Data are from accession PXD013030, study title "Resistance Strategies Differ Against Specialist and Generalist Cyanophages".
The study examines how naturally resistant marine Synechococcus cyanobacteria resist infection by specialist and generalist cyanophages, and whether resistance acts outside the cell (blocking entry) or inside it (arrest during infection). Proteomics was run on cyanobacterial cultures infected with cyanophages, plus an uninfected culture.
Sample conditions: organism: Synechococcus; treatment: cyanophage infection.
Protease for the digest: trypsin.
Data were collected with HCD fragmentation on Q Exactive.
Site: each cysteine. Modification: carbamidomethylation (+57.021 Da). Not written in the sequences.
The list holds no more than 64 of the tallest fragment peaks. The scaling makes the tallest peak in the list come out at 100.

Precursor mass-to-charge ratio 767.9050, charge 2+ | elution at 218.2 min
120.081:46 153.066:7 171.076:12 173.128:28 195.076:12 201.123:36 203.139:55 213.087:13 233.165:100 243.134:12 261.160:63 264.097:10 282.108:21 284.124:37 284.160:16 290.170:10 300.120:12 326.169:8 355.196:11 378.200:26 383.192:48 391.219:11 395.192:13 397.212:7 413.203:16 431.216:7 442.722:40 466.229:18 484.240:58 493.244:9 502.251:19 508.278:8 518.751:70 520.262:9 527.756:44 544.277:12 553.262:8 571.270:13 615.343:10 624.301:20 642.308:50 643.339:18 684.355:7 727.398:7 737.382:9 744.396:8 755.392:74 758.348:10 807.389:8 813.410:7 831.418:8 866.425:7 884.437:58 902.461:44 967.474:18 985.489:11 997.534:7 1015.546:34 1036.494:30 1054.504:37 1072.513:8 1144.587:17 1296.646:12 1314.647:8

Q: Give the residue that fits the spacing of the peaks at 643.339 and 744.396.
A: The distance between the peaks is 101.057, which fits the residue mass of threonine (T), 101.048.

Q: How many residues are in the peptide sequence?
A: Its length is 15 residues.

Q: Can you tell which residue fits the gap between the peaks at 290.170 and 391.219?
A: That is a gap of 101.049, so it matches threonine (T) (residue mass 101.048).

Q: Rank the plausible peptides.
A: FLPGEVTSAIETSLA
Match confidence: 99%

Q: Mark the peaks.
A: 120.081 immonium F | 203.139 y2 | 233.165 a2 | 261.160 b2 | 284.124 internal-PGE | 290.170 y3 | 383.192 internal-PGEV | 391.219 y4 | 431.216 internal-IETS | 484.240 internal-PGEVT | 502.251 y5-18 | 520.262 y5 | 544.277 b5 | 571.270 internal-PGEVTS | 643.339 b6 | 744.396 b7 | 813.410 b8-18 | 831.418 b8 | 902.461 b9 | 997.534 b10-18 | 1015.546 b10 | 1144.587 b11 | 1314.647 b13-18

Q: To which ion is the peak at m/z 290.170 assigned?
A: m/z: 290.170 | Ion: y3 | Description: the last 3 residues (SLA), charge 1+